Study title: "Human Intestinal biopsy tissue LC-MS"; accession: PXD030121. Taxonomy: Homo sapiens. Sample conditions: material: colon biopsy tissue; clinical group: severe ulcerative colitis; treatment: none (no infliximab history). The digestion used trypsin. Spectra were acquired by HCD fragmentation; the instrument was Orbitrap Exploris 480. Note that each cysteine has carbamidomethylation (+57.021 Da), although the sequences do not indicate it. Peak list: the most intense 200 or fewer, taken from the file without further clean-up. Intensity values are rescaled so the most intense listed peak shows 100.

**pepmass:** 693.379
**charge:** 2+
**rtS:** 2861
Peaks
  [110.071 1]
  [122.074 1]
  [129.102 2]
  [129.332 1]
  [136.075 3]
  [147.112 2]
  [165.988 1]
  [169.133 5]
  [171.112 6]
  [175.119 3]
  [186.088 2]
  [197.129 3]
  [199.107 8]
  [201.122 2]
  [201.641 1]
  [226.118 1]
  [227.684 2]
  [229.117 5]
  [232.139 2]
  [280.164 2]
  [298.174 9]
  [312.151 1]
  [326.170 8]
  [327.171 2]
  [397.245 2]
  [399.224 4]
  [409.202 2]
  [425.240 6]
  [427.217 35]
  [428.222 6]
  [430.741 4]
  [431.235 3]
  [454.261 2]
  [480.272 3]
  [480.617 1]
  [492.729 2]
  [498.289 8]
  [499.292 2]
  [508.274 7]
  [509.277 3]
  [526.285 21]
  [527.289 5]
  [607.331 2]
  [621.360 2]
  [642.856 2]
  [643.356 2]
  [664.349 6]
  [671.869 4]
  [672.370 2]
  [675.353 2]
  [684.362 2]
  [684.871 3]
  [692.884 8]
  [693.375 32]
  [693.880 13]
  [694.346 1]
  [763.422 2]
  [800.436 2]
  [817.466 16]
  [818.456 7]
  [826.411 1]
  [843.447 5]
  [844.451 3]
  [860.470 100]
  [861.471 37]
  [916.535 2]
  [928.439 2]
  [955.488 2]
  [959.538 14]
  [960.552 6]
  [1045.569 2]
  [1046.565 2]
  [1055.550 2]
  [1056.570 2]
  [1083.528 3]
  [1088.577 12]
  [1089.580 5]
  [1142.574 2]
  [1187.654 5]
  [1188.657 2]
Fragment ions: 175.119 -> y1 +R, 232.139 -> y2 +G, 607.331 -> y5 +GFK[+43.0058], 664.349 -> y6 +G, 763.422 -> y7 +V, 860.470 -> y8 +P, 430.741 -> y8(2+), 959.538 -> y9 +V, 480.272 -> y9(2+), 1088.577 -> y10 +E, 1187.654 -> y11 +V, 642.856 -> y12(2+) +P, 199.107 -> b2 +TP, 298.174 -> b3 +V, 427.217 -> b4 +E, 526.285 -> b5 +V, 843.447 -> y8-17, 280.164 -> b3-18, 409.202 -> b4-18, 508.274 -> b5-18, 171.112 -> a2, 399.224 -> a4, 498.289 -> a5, 684.362 -> prec-18(2+), 684.871 -> prec-17(2+), 693.375 -> prec(2+), 169.133 -> int(PV-28), 197.129 -> int(PV), 201.122 -> int(VE-28), 229.117 -> int(VE), 326.170 -> int(PVE), 425.240 -> int(PVEV), 621.360 -> int(PVEVPV), 327.171 -> int(PVE) isotope, 428.222 -> b4 isotope, 499.292 -> a5 isotope, 509.277 -> b5-18 isotope, 527.289 -> b5 isotope, 643.356 -> y12(2+) isotope, 693.880 -> prec(2+) isotope, 844.451 -> y8-17 isotope, 861.471 -> y8 isotope, 1089.580 -> y10 isotope, 1188.657 -> y11 isotope
Call: TPVEVPVGGFK[+43.0058]GR
Reliability: 0.85
Could also be: something unlisted (confidence 0.15)
Mods: carbamylation on K11 | Formula: C62H100N18O18 | Monoisotopic mass: 1384.7463 Da | Bond coverage: 10 of 12 | Measured neutral mass: 1384.743 Da | Residues the ladder does not order: G9-K11